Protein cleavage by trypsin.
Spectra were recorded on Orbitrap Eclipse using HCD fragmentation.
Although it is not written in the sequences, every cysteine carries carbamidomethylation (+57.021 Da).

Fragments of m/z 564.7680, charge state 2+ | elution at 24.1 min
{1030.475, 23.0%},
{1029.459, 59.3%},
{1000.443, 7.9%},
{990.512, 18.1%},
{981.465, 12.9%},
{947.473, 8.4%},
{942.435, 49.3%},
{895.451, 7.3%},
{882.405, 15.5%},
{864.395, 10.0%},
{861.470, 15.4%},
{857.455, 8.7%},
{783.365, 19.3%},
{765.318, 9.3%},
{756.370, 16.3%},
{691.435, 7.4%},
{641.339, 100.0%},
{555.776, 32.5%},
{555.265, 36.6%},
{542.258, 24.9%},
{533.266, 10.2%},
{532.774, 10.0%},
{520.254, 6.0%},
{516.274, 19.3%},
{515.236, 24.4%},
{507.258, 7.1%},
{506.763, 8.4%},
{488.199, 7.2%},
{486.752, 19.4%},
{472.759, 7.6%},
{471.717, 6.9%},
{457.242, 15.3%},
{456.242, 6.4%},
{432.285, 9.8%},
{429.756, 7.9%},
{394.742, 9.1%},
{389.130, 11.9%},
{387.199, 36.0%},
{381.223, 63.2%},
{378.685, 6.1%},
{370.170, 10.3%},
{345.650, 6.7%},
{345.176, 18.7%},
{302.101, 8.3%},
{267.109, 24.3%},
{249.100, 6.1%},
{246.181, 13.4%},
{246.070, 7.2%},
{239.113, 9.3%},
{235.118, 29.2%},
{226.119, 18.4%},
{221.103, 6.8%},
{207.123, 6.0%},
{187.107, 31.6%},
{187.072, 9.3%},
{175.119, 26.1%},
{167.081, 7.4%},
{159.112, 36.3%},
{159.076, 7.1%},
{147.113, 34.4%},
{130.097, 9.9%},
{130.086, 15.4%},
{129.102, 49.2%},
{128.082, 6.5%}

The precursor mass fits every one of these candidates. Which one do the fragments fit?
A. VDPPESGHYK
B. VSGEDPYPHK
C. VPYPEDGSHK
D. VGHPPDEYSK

Best fit: B

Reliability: confident, 99%
Matched peaks:
129.102  y(1)-H2O
130.086  y(1)-NH3
147.113  y(1)
159.076  internal-GE-CO
159.112  a(2)
187.072  internal-GE
187.107  b(2)
207.123  internal-PH-CO
226.119  b(3)-H2O
235.118  internal-PH
370.170  y(6)-NH3 2+
378.685  y(6) 2+
381.223  y(3)
389.130  internal-SGED
471.717  y(8) 2+
488.199  b(5)
515.236  y(9) 2+
641.339  y(5)
756.370  y(6)
942.435  y(8)
1029.459  y(9)